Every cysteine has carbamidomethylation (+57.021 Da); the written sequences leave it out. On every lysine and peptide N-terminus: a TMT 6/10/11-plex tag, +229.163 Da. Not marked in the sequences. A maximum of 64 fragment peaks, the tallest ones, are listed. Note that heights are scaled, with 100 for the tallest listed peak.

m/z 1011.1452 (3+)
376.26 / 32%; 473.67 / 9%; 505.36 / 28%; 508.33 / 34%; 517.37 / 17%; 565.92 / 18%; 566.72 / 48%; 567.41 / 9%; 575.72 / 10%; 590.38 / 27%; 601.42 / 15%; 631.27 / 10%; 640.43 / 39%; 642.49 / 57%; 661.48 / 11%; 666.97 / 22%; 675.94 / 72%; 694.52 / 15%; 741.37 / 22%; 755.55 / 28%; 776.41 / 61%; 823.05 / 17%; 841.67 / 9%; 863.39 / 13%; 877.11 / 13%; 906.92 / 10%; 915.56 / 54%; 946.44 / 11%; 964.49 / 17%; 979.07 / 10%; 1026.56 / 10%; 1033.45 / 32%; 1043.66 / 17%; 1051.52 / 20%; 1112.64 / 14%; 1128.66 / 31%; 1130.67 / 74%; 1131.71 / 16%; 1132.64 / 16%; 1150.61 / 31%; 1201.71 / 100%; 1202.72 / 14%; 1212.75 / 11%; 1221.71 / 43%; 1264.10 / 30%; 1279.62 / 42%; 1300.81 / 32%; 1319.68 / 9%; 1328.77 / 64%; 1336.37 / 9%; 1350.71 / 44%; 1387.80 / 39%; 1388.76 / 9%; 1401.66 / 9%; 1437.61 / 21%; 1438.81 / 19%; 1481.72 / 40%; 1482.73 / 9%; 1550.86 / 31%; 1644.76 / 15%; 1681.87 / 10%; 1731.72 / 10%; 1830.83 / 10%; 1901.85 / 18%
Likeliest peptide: MNDADSTSVEAMYSVASQCLHEK
ID confidence: 99%
Next best: none
Calculated monoisotopic mass: 3030.4139 Da; Error: -0.0 ppm; Intensity explained: 88%; Bond coverage: 21 of 22; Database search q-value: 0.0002; Organism: Homo sapiens; Observed mass: 3030.414 Da
What each peak is: y1 376.26, y2 505.36, y7^2 565.92, b3 590.38, y8^2 601.42, b10^2 640.43, y3 642.49, b4 661.48, b11-18^2 666.97, b11^2 675.94, y10^2 694.52, b12^2 741.37, y4 755.55, b5 776.41, b13^2 823.05, y12^2 841.67, b6 863.39, y13^2 877.11, b15-18^2 906.92, y5 915.56, b7-18 946.44, b7 964.49, y6-17 1026.56, b8-18 1033.45, y6 1043.66, b8 1051.52, y7-18 1112.64, y18^2 1128.66, y7 1130.67, y7+i 1131.71, b9-18 1132.64, b9 1150.61, y8 1201.71, y8+i 1202.72, y20-18^2 1212.75, y20^2 1221.71, b21^2 1264.10, b10 1279.62, y9 1300.81, b22-18^2 1319.68, b22^2 1328.77, y22^2 1336.37, b11 1350.71, y10 1387.80, y10+i 1388.76, b12 1481.72, b12+i 1482.73, y11 1550.86, b13 1644.76, y12 1681.87, b14 1731.72, b15 1830.83, b16 1901.85

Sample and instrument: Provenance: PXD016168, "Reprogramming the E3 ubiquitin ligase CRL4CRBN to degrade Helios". Biological source: Homo sapiens. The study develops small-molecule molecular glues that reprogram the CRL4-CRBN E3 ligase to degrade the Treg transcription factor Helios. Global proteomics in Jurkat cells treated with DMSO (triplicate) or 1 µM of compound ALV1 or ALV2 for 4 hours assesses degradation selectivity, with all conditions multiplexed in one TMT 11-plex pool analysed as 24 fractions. Sample details: run type: fraction series; strain: Jurkat; material: cells; health: T-cell acute lymphoblastic leukemia cell line; time: 4 hours; tmt channels: vehicle (DMSO) x3, ALV1 1 µM, ALV2 1 µM; fraction: 16. The proteins underwent trypsin digestion. Instrument: Orbitrap Fusion Lumos; fragmentation: CID. Fragment masses are of low resolution, good to about 0.5 m/z.